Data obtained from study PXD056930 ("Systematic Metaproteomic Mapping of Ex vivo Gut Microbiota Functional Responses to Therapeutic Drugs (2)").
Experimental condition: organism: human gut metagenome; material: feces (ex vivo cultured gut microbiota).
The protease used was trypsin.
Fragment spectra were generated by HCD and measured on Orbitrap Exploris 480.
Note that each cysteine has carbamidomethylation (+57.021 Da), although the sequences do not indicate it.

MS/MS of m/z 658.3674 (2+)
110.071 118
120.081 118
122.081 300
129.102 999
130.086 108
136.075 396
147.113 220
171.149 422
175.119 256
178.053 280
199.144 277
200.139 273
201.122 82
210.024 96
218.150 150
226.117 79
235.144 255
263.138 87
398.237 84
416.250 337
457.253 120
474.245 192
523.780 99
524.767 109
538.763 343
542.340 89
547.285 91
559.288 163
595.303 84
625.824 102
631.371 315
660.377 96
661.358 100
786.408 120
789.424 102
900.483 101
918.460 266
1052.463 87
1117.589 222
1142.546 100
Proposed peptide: VVAKEELMPTAK
Estimated confidence: almost certain, 99%
Calculated monoisotopic mass: 1314.7217 Da
Precursor error: -1.1 ppm
Share of listed intensity explained: 50%
Bond coverage: 9 of 11
Precursor neutral mass: 1314.720 Da
Order taken from the database: P9-T10
Peaks accounted for:
m/z 147.113: y1
m/z 218.150: y2
m/z 416.250: y4
m/z 547.285: y5
m/z 660.377: y6
m/z 789.424: y7
m/z 918.460: y8
m/z 523.780: y9++
m/z 1117.589: y10
m/z 199.144: b2
m/z 900.483: b8
m/z 129.102: y1-H2O
m/z 130.086: y1-NH3
m/z 200.139: y2-H2O
m/z 201.122: y2-NH3
m/z 398.237: y4-H2O
m/z 171.149: a2